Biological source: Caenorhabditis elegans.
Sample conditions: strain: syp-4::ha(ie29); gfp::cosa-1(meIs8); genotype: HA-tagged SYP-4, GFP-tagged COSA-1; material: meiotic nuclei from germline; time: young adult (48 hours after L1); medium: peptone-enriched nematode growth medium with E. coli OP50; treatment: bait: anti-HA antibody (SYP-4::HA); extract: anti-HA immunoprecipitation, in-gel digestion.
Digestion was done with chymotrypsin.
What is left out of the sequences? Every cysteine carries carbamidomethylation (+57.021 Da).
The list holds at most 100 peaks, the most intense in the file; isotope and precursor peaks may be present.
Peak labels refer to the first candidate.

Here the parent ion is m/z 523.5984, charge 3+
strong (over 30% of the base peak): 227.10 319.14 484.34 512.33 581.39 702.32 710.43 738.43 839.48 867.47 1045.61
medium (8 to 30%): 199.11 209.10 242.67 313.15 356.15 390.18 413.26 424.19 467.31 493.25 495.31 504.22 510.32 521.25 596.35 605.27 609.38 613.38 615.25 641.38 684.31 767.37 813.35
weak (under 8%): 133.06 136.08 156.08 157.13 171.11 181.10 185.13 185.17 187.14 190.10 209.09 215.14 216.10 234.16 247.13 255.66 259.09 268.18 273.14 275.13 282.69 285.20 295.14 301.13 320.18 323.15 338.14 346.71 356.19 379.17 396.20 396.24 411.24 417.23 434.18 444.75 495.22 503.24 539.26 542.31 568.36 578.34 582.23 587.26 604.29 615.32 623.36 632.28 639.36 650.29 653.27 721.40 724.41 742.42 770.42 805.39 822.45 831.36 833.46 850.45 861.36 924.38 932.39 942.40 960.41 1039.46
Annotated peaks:
mz,ion
136.08,imm. Y
171.11,internal PT-CO
181.10,internal PT-H2O
199.11,internal PT
209.09,internal PE-H2O
209.10,internal AH
216.10,internal TN
227.10,internal PE
259.09,internal EE
268.18,b2-NH3
285.20,b2
295.14,internal PTN-H2O
301.13,y2-H2O
313.15,internal PTN
319.14,y2
323.15,internal NAH
338.14,internal PEE-H2O
356.15,internal PEE
390.18,y3
396.24,b4-NH3
413.26,b4
424.19,internal TNAH
484.34,a5
495.31,b5-NH3
504.22,y4
512.33,b5
521.25,internal PTNAH
581.39,a6
587.26,y5-H2O
605.27,y5
609.38,b6
684.31,y6-H2O
702.32,y6
710.43,a7
721.40,b7-NH3
738.43,b7
813.35,y7-H2O
831.36,y7
839.48,a8
850.45,b8-NH3
867.47,b8
942.40,y8-H2O
960.41,y8
1039.46,y9-H2O
Matches:
1) KRAGVPEEPTNAHY (confidence 0.99)
Molecular formula: C68H105N21O22
Calculated mass: 1567.7743 Da
Matched intensity: 74%